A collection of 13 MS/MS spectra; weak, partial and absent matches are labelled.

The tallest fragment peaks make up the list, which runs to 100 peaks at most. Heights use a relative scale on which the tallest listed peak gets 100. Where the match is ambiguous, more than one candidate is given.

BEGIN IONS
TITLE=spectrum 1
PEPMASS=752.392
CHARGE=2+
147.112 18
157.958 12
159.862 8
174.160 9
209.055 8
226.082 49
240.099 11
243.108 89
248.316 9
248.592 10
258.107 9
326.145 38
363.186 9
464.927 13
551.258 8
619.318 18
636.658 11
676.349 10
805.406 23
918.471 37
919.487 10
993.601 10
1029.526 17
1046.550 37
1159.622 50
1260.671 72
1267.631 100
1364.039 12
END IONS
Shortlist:
1. NQTLQLEIEASEK via the M+1 peak - 99%
Assigned peaks: 147.11: y1, 226.08: b2-17, 243.11: b2, 326.15: b3-18, 363.19: y3, 676.35: y6, 805.41: y7, 918.47: y8, 1029.53: y9-17, 1046.55: y9, 1159.62: y10, 1260.67: y11

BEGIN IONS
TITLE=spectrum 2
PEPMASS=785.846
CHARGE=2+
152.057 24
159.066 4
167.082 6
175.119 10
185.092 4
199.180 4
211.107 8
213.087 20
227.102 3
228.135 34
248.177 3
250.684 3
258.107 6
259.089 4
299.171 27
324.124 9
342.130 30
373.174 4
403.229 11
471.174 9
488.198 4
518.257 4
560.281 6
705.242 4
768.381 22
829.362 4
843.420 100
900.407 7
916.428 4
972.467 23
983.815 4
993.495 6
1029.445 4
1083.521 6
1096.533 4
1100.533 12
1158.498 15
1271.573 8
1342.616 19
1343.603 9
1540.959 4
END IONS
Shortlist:
1. [+26.0157]-EGEEQEPEVDIDR - 90%
Assigned peaks: 175.12: y1, 185.09: a2, 213.09: b2, 227.10: internal-EP, 258.11: internal-EQ, 324.12: b3-18, 342.13: b3, 403.23: y3, 471.17: b4, 518.26: y4, 843.42: y7, 972.47: y8, 1100.53: y9

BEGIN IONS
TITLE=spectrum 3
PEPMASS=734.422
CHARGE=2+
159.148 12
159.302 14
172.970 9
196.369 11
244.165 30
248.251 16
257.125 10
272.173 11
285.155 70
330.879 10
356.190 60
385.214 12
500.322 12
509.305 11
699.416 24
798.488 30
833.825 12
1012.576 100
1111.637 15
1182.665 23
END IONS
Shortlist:
1. VGQAVDVVAQAGKPK via the M+1 peak - 99%
Assigned peaks: 244.17: y2, 257.13: internal-GQA, 285.16: b3, 356.19: b4, 500.32: y5, 699.42: y7, 798.49: y8, 1012.58: y10, 1111.64: y11, 1182.67: y12

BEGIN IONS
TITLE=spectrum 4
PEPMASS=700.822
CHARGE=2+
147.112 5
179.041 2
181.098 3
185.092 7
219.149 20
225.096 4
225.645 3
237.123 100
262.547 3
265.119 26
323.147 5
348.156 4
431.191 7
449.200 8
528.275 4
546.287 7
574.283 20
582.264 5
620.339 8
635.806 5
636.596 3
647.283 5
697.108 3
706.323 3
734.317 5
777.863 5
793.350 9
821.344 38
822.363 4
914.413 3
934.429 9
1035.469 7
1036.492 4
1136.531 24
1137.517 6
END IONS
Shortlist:
1. TYTTIS[+27.9949]C[+57.0215]PSNTK - 40%
2. TYTTISC[+57.0215]PS[+27.9949]NTK - 30%
3. TYTTISC[+57.0215]PSNT[+27.9949]K - 15%
Same sequence; the site is what is uncertain.
Assigned peaks under the best match: 147.11: y1, 185.09: internal-PS, 237.12: a2, 265.12: b2, 348.16: b3-18, 449.20: b4-18, 528.28: y5-18, 546.29: y5, 706.32: y6, 821.34: y7, 934.43: y8, 1035.47: y9, 1136.53: y10

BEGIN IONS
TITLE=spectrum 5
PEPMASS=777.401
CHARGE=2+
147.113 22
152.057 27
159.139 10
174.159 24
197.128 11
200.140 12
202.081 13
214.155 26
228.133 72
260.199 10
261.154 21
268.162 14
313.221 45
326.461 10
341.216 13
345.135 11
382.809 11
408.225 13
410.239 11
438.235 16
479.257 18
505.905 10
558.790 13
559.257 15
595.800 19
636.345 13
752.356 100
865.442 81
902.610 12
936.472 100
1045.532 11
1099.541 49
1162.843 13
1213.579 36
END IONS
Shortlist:
1. LGGLNYAIGSEAFNK - 99%
Assigned peaks: 147.11: y1, 200.14: a3, 228.13: b3, 261.15: y2, 313.22: a4, 341.22: b4, 408.23: y3, 438.24: b5-17, 479.26: y4, 752.36: y7, 865.44: y8, 936.47: y9, 1099.54: y10, 1213.58: y11

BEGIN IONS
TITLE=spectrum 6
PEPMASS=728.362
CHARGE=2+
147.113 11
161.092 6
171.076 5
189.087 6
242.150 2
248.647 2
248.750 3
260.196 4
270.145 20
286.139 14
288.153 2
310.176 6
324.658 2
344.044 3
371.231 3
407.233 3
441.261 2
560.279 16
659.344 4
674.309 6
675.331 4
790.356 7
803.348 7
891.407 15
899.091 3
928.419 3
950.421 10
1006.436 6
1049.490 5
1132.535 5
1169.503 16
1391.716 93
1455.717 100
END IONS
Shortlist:
1. RTTAEN[+0.9840]EFVM[+15.9949]LK - 85%
Assigned peaks: 147.11: y1, 260.20: y2, 407.23: y3, 674.31: b6, 803.35: b7, 950.42: b8, 1049.49: b9, 1455.72: precursor

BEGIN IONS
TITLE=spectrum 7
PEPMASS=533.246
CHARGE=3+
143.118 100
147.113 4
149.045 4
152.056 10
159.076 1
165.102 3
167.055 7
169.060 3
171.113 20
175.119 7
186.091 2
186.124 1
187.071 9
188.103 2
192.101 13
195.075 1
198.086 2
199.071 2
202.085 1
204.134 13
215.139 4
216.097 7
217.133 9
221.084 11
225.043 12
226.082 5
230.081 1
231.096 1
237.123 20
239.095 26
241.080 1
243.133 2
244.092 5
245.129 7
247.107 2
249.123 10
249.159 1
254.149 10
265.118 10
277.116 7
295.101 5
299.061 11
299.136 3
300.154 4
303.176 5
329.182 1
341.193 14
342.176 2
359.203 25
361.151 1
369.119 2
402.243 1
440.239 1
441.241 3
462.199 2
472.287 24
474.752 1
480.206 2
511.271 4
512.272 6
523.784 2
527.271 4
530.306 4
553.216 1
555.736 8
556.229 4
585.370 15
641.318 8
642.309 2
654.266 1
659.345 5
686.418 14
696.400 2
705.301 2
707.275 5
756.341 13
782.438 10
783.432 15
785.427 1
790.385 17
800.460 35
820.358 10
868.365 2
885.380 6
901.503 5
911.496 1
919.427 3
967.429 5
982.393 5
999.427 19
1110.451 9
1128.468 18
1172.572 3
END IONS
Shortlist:
1. GIEGIENEDNWHGK - 99%
Assigned peaks: 143.12: a2, 147.11: y1, 171.11: b2, 186.12: y2-18, 204.13: y2, 300.15: b3, 341.19: y3, 527.27: y4, 553.22: internal-DNWH, 555.74: y9-18^2, 556.23: y9-17^2, 641.32: y5, 705.30: y12-18^2, 756.34: y6, 885.38: y7, 982.39: y8-17, 999.43: y8, 1110.45: y9-18, 1128.47: y9

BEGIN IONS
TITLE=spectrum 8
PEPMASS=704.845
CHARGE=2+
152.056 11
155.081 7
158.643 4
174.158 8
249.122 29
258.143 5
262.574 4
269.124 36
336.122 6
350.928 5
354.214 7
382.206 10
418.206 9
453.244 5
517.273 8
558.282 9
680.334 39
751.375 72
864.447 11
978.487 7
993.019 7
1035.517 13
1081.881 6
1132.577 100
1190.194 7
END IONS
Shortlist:
1. FEPGNLAYVT[+27.9949]GGR - 85%
Assigned peaks: 155.08: internal-PG, 249.12: a2, 269.12: internal-PGN, 382.21: internal-PGNL, 418.21: y4, 453.24: internal-PGNLA, 517.27: y5, 558.28: y11-17^2, 680.33: y6, 751.38: y7, 864.45: y8, 978.49: y9, 1035.52: y10, 1132.58: y11

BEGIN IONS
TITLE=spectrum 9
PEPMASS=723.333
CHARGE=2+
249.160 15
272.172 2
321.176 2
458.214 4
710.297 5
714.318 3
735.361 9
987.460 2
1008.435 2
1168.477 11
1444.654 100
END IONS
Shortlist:
1. WRDHDFGVC[+57.0215]PR via the M+1 peak - 90%
Assigned peaks: 272.17: y2, 458.21: b3, 710.30: b5, 714.32: precursor-17^2, 735.36: y6, 1444.65: precursor

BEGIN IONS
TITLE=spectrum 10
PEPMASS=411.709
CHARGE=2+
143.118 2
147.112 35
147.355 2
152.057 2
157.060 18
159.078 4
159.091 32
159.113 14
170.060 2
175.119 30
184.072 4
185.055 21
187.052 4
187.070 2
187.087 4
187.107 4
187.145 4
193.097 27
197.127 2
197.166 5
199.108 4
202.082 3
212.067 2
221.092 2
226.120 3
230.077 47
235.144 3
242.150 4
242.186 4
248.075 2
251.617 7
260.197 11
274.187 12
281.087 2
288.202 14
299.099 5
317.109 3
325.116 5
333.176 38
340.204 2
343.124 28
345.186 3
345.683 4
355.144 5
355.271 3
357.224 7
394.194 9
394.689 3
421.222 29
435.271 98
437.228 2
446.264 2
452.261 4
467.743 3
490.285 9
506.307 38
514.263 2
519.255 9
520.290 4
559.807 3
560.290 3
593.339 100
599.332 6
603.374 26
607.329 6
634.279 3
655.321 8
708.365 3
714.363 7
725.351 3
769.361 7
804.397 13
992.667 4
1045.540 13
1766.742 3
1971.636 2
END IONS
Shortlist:
1. NN[+0.9840]SAFLR - 95%
2. N[+0.9840]NSAFLR - 5%
Same sequence; the site is what is uncertain.
Assigned peaks under the best match: 175.12: y1, 202.08: a2, 212.07: b2-18, 230.08: b2, 288.20: y2, 299.10: b3-18, 317.11: b3, 345.68: y6-18^2, 435.27: y3, 506.31: y4, 593.34: y5, 708.37: y6

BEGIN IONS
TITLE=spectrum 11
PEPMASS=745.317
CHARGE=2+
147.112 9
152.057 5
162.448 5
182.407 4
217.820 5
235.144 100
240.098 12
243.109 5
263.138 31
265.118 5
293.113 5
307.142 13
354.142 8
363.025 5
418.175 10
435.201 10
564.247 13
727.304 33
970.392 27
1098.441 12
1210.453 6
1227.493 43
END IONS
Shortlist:
1. VYEQNEYEQC[+57.0215]K - 99%
Assigned peaks: 147.11: y1, 235.14: a2, 243.11: internal-QN, 263.14: b2, 265.12: internal-YE-28, 293.11: internal-YE, 307.14: y2, 418.18: y3-17, 435.20: y3, 564.25: y4, 727.30: y5, 970.39: y7, 1098.44: y8, 1227.49: y9

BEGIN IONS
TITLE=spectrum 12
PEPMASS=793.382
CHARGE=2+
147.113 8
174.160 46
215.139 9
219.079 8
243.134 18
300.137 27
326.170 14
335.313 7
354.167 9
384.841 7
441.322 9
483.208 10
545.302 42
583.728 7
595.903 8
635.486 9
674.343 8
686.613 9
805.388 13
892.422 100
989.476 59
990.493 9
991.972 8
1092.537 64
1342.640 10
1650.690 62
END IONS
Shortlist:
1. LESYSLSMEPVSSR via the M+1 peak - 90%
Assigned peaks: 215.14: a2, 219.08: internal-SM, 243.13: b2, 326.17: internal-EPV, 545.30: y5, 674.34: y6, 805.39: y7, 892.42: y8, 1092.54: y10, 1342.64: y12

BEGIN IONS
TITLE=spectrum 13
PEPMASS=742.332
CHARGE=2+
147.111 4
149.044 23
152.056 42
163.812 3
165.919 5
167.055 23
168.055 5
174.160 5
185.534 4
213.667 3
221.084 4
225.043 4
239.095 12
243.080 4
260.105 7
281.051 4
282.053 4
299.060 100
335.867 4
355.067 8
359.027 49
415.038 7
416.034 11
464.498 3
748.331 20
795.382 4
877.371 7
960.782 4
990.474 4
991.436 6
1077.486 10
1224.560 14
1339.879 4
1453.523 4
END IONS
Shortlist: unassigned

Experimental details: Sample organism: Caenorhabditis elegans. Whole-worm lysate pulldown with biotinylated modified RNA baits; TCEP reduction, iodoacetamide alkylation, Lys-C/trypsin digestion, C18 desalting; nano RP-LC (50 cm EASY-Spray C18, 4 h gradient) on Q Exactive, DDA top-15 HCD; MaxQuant, iBAQ. Enzymatic digestion was performed using trypsin. Acquisition was done on Q Exactive. Fragment m/z values are singly charged equivalents where a charge could be assigned, and as recorded otherwise.